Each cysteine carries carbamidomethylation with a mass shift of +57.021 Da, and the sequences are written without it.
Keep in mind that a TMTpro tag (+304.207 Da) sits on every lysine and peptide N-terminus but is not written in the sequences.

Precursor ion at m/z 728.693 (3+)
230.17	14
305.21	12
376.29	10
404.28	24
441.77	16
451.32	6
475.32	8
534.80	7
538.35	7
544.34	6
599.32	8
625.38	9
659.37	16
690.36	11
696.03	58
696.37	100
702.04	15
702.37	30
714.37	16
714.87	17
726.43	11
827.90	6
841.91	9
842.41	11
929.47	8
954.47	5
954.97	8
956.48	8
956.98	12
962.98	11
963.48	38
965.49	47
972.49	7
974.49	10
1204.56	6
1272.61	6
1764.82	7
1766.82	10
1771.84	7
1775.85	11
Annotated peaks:
ion	m/z
y(1)	451.32
y(2)	538.35
y(3)	625.38
y(4)	726.43
y(5)²⁺	441.77
y(7)²⁺	534.80
y(8)²⁺	599.32
y(10)²⁺	714.37
b(1)	404.28
b(2)	475.32
y(13)-H3PO4²⁺	841.91
b(3)-H3PO4	544.34
b(4)-H3PO4	659.37
b(9)-H3PO4	1204.56
a(1)	376.29
precursor-H3PO4³⁺	696.03
intact tag	305.21
precursor-H3PO4³⁺ isotope	696.37
y(10)²⁺ isotope	714.87
y(13)-H3PO4²⁺ isotope	842.41
Peptide call: VAS[Phospho]DTEEADRTSSK
Reliability: very high, 99%
Monoisotopic mass: 2183.0604 Da; Explained intensity: 57%; Bond coverage: 10 of 13; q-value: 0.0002; Protein match: Arginine-glutamic acid dipeptide repeats protein (RERE, Q9P2R6); Protein positions: 654-667; Taxon: Homo sapiens; Order not fixed by the main ion series: S3-D4, T5-E6, A8-D9

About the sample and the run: The sample material stems from Homo sapiens. Sample conditions: strain: HEC-50B; material: cells; time: 12 days culture; extract: phosphopeptides (Fe-NTA enrichment); mixed conditions: wild type and MAPK14 knockout, 2D monolayer and 3D spheroid; fraction: 1. The proteins underwent trypsin digestion. Note that the data were acquired on Orbitrap Exploris 480 with HCD fragmentation.